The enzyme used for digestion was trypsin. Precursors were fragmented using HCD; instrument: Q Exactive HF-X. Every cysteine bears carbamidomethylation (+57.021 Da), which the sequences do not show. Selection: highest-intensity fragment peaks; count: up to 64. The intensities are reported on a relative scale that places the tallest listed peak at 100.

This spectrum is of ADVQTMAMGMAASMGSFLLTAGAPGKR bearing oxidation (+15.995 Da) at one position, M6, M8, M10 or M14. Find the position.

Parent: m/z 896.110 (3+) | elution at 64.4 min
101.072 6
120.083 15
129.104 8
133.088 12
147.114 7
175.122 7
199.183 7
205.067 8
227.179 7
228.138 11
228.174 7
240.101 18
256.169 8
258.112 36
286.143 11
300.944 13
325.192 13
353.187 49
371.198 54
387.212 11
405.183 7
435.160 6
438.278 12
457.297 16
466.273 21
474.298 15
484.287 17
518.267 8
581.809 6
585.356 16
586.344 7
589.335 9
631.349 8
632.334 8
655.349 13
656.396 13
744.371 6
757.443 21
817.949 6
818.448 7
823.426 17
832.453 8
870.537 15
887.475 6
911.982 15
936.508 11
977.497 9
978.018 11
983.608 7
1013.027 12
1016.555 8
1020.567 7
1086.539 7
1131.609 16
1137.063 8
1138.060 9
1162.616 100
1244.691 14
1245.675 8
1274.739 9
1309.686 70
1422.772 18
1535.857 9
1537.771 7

y20^2 at 977.497 and y21^2 at 1013.027 will fit M6 but will not fit M8. Ion evidence (y19^2 at 911.982, y20^2 at 977.497 and y21^2 at 1013.027) fits M6, not M10. The site that agrees with y19^2 at 911.982, y20^2 at 977.497 and y21^2 at 1013.027 is M6 and not M14. The modified residue is M6: ADVQTM(+15.99)AMGMAASMGSFLLTAGAPGKR.

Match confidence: 0.98
Peak annotations: y8 (757.443), y4 (457.297), y6 (585.356), y9 (870.537), y19^2 (911.982), imm F (120.083), y7 (656.396), y21^2 (1013.027), b3 (286.143), y20^2 (977.497), y13 (1274.739), y23^2 (1137.063), y10 (983.608), y1 (175.122), y17^2 M+1 (818.448), y22^2 (1086.539), imm Q (101.072), y17^2 (817.949)
Further peaks fit a co-eluting peptide: EQLIFPEISFDLVDK, 2+, precursor 896.99. Ions: y1 (147.114), b2 (258.112), b3 (371.198), y4 (474.298), b4 (484.287), y7 (823.426), y10 (1162.616), y11 (1309.686), y12 (1422.772), y13 (1535.857)